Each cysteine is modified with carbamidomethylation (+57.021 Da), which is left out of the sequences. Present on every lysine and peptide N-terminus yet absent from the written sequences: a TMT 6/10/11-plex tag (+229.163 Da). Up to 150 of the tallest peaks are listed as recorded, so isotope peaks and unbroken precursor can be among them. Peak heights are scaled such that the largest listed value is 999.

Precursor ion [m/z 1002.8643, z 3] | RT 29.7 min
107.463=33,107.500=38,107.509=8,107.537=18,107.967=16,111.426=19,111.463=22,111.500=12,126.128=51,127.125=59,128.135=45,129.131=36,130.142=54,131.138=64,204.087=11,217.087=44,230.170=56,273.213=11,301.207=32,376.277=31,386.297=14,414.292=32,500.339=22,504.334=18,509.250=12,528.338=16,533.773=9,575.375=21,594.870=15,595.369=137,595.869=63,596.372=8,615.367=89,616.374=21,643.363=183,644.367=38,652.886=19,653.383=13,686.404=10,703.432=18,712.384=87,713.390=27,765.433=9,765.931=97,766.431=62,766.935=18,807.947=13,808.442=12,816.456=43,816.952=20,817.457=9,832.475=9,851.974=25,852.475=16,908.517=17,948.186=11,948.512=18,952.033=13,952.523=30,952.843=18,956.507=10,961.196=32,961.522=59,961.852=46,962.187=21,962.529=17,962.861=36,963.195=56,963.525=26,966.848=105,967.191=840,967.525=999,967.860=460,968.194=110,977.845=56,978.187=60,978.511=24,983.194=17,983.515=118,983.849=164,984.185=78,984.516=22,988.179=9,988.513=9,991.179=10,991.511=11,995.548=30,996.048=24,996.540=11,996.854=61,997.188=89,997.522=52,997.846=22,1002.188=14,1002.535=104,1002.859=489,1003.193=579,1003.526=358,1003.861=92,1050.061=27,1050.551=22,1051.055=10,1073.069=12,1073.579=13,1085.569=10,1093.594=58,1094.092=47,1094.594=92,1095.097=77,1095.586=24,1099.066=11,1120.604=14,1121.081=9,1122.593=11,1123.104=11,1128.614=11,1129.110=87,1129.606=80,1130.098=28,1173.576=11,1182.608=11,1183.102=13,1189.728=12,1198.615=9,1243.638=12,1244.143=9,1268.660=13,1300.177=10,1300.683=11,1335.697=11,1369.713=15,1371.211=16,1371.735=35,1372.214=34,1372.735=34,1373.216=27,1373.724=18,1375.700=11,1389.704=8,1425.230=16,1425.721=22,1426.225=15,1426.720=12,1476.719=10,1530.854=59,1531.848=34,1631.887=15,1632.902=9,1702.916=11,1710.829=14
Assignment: AINDCP(ox)TSSLATPEDKEQAQK - 75%; alternatively other - 25%
Measured neutral mass: 3005.571 Da
Peak annotations: 126.128 [reporter], 127.125 [reporter], 128.135 [reporter], 129.131 [reporter], 130.142 [reporter], 131.138 [reporter], 230.170 [tag ion], 273.213 [a1], 301.207 [b1], 376.277 [y1], 386.297 [a2], 414.292 [b2], 500.339 [a3], 504.334 [y2], 528.338 [b3], 575.375 [y3], 595.369 [y6++], 595.869 [y6++ M+1], 596.372 [y6++ M+2], 615.367 [a4], 616.374 [a4 M+1], 643.363 [b4], 644.367 [b4 M+1], 652.886 [y7++], 653.383 [y7++ M+1], 686.404 [y4-NH3], 703.432 [y4], 765.931 [y9++], 766.431 [y9++ M+1], 766.935 [y9++ M+2], 807.947 [y10-NH3++], 808.442 [y10-NH3++ M+1], 816.456 [y10++], 816.952 [y10++ M+1], 817.457 [y10++ M+2], 832.475 [y5], 851.974 [y11++], 852.475 [y11++ M+1], 908.517 [y12++], 952.033 [y13++], 995.548 [y14++], 996.048 [y14++ M+1], 996.540 [y14++ M+2], 996.854 [prec-H2O+++], 997.188 [prec-H2O+++ M+1], 997.522 [prec-H2O+++ M+2], 1002.859 [prec+++], 1003.193 [prec+++ M+1], 1003.526 [prec+++ M+2], 1003.861 [prec+++ M+3], 1093.594 [y16-H2O++], 1094.092 [y16-H2O++ M+1], 1094.594 [y16-H2O++ M+2], 1095.097 [y16-H2O++ M+3], 1182.608 [y17++], 1183.102 [y17++ M+1], 1189.728 [y6], 1476.719 [b12], 1530.854 [y9], 1531.848 [y9 M+1]

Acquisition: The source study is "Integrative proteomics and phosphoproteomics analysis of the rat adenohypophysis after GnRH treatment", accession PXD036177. The sample was obtained from Rattus norvegicus. Enzyme: trypsin. Measured on Q Exactive HF (HCD).